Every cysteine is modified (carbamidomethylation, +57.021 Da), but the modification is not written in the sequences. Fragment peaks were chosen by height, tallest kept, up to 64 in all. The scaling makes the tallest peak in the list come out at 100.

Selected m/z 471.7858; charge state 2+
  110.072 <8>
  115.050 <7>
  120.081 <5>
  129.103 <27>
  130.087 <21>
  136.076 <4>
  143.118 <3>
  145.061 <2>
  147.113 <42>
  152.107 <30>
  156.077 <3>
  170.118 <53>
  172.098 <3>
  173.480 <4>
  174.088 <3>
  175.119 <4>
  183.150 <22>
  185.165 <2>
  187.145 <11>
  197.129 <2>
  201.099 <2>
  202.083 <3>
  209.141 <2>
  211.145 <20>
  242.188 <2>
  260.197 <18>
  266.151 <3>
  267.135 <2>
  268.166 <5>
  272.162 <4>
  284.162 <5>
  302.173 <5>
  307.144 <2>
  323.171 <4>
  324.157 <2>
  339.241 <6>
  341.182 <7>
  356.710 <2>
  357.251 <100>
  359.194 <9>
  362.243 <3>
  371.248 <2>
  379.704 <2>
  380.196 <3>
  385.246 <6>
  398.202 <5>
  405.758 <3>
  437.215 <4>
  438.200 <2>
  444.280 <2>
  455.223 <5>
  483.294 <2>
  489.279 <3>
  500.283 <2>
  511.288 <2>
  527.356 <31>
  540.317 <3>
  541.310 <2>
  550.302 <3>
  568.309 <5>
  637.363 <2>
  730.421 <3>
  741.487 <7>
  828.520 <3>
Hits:
1) GGSK(+86.04)GIPLK - probable, 90%
Monoisotopic mass: 941.5546 Da; Mass error: +2.6 ppm; Matched intensity: 66%; Bond coverage: 6 of 8; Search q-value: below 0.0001; Protein match: N-acylneuraminate cytidylyltransferase (Cmas, Q99KK2); Species: Mus musculus; Observed mass: 941.557 Da
Matched peaks: [(115.050, "b2"), (129.103, "y1-H2O"), (130.087, "y1-NH3"), (145.061, "int(GS)"), (147.113, "y1"), (174.088, "a3"), (183.150, "int(IP-CO)"), (202.083, "b3"), (211.145, "int(IP)"), (242.188, "y2-H2O"), (260.197, "y2"), (268.166, "int(GIP)"), (272.162, "int(K(+86.04)G)"), (284.162, "int(SK(+86.04)-H2O)"), (302.173, "int(SK(+86.04))"), (339.241, "y3-H2O"), (341.182, "int(GSK(+86.04)-H2O)"), (357.251, "y3"), (359.194, "int(GSK(+86.04))"), (371.248, "y6(2+)"), (385.246, "int(K(+86.04)GI)"), (398.202, "b4-H2O"), (405.758, "y7-H2O(2+)"), (455.223, "b5-H2O"), (527.356, "y5"), (568.309, "b6-H2O"), (741.487, "y6"), (828.520, "y7")]

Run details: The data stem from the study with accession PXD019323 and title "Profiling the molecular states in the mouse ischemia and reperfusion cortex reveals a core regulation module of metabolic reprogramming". Biological source: Mus musculus. Cleaved with trypsin. Instrument: Q Exactive Plus; fragmentation: HCD.